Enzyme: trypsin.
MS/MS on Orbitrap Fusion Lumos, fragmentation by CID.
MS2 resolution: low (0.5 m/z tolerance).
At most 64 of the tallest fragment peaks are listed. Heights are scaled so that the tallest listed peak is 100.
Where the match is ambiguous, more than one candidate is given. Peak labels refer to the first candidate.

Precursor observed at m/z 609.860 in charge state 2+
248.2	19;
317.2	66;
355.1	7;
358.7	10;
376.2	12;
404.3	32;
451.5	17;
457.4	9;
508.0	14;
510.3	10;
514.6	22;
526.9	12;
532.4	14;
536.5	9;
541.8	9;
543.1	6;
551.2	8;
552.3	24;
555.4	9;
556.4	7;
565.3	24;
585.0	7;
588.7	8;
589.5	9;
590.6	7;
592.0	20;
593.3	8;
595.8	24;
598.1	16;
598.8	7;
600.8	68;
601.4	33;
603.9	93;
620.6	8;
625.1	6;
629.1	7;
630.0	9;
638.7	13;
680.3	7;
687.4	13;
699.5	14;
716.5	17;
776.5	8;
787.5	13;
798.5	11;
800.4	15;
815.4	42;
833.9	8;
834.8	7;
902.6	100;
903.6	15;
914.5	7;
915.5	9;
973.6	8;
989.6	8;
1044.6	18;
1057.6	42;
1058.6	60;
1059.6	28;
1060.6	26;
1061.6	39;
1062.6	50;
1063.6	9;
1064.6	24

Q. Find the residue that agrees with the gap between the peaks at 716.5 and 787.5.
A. The gap is 71.0, which matches alanine (A), residue mass 71.0.

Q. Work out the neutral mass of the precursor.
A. Result 1217.705 Da; calc: (m/z − 1.00728) × 2.

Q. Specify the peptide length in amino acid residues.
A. Residue count: 9.

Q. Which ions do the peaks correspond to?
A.
317.2  y(3)
687.4  y(7)
815.4  y(8)
404.3  b(1)
532.4  b(2)
716.5  b(4)
787.5  b(5)
902.6  b(6)
973.6  b(7)
1044.6  b(8)
798.5  y(8)-17
699.5  b(4)-17
376.2  a(1)
600.8  prec-18^2
903.6  b(6) iso1

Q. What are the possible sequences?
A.
1. [TMTpro]-VQALADAAR	firm

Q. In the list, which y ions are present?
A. y3, y7 and y8.

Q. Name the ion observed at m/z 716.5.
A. m/z 716.5: b(4), the first 4 residues (VQAL), charge 1+.

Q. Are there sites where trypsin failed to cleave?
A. No site was missed.